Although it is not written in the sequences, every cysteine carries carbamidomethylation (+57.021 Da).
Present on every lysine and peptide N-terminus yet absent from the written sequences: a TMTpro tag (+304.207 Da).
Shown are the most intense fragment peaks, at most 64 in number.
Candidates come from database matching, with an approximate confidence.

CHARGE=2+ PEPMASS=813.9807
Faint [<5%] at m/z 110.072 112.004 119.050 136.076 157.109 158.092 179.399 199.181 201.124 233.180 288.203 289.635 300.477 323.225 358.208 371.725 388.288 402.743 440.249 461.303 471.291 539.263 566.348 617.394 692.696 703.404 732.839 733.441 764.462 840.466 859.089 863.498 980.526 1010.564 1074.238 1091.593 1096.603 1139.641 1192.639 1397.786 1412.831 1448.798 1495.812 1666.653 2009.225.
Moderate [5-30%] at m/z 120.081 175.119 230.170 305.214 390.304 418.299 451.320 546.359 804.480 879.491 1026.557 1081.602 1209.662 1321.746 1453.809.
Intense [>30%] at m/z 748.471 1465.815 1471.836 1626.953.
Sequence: LQAFDFLLSLR 0.99
PTMs: only the fixed ones; Formula: C71[13C]7H124N16[15N]2O19; Calculated monoisotopic mass: 1625.9466 Da; Precursor error: +0.2 ppm; Matched intensity: 49%; Bonds covered: 9 of 10; Source protein: Tuberin isoform X1 (TSC2, A0A9F2RAN5); Residues: 610-620; Order not shown by the fragments: L8-S9
Fragment assignments:
y1+: 175.12
y2+: 288.20
y6+: 748.47
y7+: 863.50
y8+: 1010.56
y9+: 1081.60
y10+: 1209.66
b1+: 418.30
b2+: 546.36
b3+: 617.39
b4+: 764.46
b5+: 879.49
b6+: 1026.56
b7+: 1139.64
y1-H2O+: 157.11
y1-NH3+: 158.09
y3-NH3+: 358.21
y4-NH3+: 471.29
y10-NH3+: 1192.64
b9-H2O+: 1321.75
a1+: 390.30
precursor+: 1626.95
Imm-F: 120.08
tag ion: 305.21

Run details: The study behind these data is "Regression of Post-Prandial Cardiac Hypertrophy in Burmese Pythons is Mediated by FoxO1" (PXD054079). The sample was sourced from Python bivittatus. The sample: material: heart ventricle tissue; mixed: pooled feeding timepoints (TMT multiplex). Peptides were produced with trypsin as the protease. These spectra were measured on Q Exactive HF-X. Fragment m/z values are singly charged equivalents where a charge could be assigned, and as recorded otherwise.